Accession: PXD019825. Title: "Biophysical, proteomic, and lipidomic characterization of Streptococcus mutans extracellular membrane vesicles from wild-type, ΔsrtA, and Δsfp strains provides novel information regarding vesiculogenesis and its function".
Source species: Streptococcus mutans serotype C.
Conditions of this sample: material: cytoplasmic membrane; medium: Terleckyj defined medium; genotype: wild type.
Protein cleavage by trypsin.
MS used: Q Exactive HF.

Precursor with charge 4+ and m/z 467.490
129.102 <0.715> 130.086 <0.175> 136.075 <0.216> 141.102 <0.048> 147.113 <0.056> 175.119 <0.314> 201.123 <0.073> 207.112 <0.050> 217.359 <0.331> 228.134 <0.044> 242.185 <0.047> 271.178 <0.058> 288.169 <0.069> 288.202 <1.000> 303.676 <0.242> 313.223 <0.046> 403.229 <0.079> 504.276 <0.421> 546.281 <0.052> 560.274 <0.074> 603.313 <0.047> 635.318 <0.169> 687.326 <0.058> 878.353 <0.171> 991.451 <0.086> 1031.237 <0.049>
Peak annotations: 175.119: y1 +R, 288.202: y2 +I, 403.229: y3 +D, 504.276: y4 +T, 635.318: y5 +M, 242.185: b2 +LK, 313.223: b3 +A, 560.274: b10^2, 271.178: y2-17, 687.326: y12-18^2, 136.075: imm Y
Best match: LKAYGDGREELMTDIR, probability 99%
Elemental formula: C79H131N23O27S
Explained intensity: 53%
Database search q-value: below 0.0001
Taxon: Streptococcus mutans